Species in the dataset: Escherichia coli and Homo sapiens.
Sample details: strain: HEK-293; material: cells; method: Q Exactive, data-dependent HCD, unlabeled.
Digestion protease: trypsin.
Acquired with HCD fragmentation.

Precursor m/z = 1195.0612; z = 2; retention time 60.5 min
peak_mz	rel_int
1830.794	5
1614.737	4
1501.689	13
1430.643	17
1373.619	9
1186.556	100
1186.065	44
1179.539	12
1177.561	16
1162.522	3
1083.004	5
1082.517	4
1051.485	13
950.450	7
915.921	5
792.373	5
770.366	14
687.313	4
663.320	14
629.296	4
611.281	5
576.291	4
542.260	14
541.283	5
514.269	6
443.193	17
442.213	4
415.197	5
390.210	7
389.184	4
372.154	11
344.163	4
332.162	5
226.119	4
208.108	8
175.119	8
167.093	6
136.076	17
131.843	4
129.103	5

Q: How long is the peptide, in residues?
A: A total of 22 residues.

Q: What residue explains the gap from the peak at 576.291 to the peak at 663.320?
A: The difference is 87.029, which corresponds to serine (S), residue mass 87.032.

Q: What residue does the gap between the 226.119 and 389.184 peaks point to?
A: They sit 163.065 apart, and that matches tyrosine (Y) (residue mass 163.063).

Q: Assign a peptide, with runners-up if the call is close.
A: QPYAVSELAGH[Carbamidomethyl]QTSAESWGTGR
Conf.: strong, 90%

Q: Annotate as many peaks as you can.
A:
| m/z | ion |
|---|---|
| 175.119 | y1+ +R |
| 390.210 | y4+ +GTG |
| 576.291 | y5+ +W |
| 663.320 | y6+ +S |
| 792.373 | y7+ +E |
| 950.450 | y9+ +SA |
| 1051.485 | y10+ +T |
| 1179.539 | y11+ +Q |
| 1373.619 | y12+ +H[Carbamidomethyl] |
| 687.313 | y12++ |
| 1430.643 | y13+ +G |
| 1501.689 | y14+ +A |
| 1614.737 | y15+ +L |
| 915.921 | y17++ +SE |
| 1082.517 | y20++ +YAV |
| 226.119 | b2+ +QP |
| 389.184 | b3+ +Y |
| 1162.522 | y11-NH3+ |
| 208.108 | b2-H2O+ |
| 372.154 | b3-NH3+ |
| 442.213 | b4-H2O+ |
| 443.193 | b4-NH3+ |
| 541.283 | b5-H2O+ |
| 542.260 | b5-NH3+ |
| 629.296 | b6-NH3+ |
| 1186.065 | prec-H2O++ |
| 1186.556 | prec-NH3++ |
| 332.162 | internal PYA |
| 136.076 | imm(Y) |